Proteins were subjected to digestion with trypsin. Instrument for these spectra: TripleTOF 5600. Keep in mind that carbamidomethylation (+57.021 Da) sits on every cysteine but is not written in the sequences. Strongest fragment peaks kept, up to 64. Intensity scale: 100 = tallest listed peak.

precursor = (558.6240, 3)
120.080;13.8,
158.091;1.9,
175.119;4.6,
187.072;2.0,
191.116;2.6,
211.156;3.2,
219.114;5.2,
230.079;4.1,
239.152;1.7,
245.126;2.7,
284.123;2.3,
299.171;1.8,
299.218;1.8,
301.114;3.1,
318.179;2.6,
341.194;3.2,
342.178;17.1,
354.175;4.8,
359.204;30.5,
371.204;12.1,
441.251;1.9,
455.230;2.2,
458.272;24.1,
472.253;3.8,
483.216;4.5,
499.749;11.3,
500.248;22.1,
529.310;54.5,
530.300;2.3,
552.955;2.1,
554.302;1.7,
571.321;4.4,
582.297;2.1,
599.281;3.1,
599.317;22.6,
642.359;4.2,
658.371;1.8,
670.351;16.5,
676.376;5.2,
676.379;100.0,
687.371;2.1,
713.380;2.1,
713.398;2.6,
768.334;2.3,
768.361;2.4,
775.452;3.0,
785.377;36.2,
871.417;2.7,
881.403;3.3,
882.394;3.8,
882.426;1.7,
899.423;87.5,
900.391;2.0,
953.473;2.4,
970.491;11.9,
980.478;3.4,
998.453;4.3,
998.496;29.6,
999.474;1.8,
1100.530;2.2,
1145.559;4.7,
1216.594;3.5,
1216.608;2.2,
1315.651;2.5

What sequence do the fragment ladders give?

Converting the precursor at m/z 558.6240 (3+) to neutral mass gives 1672.850 Da.

The y ions, taken from the C-terminus, build up from water plus a proton (19.018):
y1 175.119: +156.101 = R
y3 359.204: +184.085 = possibly P + S (order not shown)
y4 458.272: +99.068 = V
y5 529.310: +71.038 = A
y6 676.379: +147.069 = F
y7 775.452: +99.073 = V
Final y -> MH+: 898.41 = a gap of unknown composition

Beginning at a proton (1.007), read the b ions from the N-terminus:
b(n) 371.204: +370.197 = a gap of unknown composition
b(n) 500.248: +129.044 = E
b(n) 599.317: +99.069 = V
b(n) 670.351: +71.034 = A
b(n) 785.377: +115.026 = D
b(n) 899.423: +114.046 = N
b(n) 998.496: +99.073 = V
b(n) 1145.559: +147.063 = F
b(n) 1216.594: +71.035 = A

What the steps support is [gap 370.197]EVADNVFAV[gap 184.085]R; they leave the rest open.

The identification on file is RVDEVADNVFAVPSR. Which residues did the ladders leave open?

RVD weighs 370.196, for the gap of 370.197.
PS weighs 184.085, for the gap of 184.085.
The peptide's calculated mass is 1672.853 Da.

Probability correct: 99%
Labelled peaks:
120.080  b2-NH3²⁺
158.091  y1-NH3
175.119  y1
187.072  AD internal
191.116  FA-CO internal
219.114  FA internal
230.079  DN internal
239.152  b2-NH3
245.126  y2-NH3
301.114  ADN internal
318.179  VFA internal
341.194  y3-H2O
342.178  y3-NH3
354.175  b3-NH3
359.204  y3
371.204  b3
458.272  y4
472.253  a4
483.216  b4-NH3
499.749  b9²⁺
500.248  b4
529.310  y5
552.955  parent-NH3³⁺
571.321  a5
599.317  b5
642.359  a6
658.371  y6-H2O
670.351  b6
676.379  y6
775.452  y7
785.377  b7
881.403  b8-H2O
882.394  b8-NH3
899.423  b8
970.491  a9
980.478  b9-H2O
998.496  b9
1145.559  b10
1216.594  b11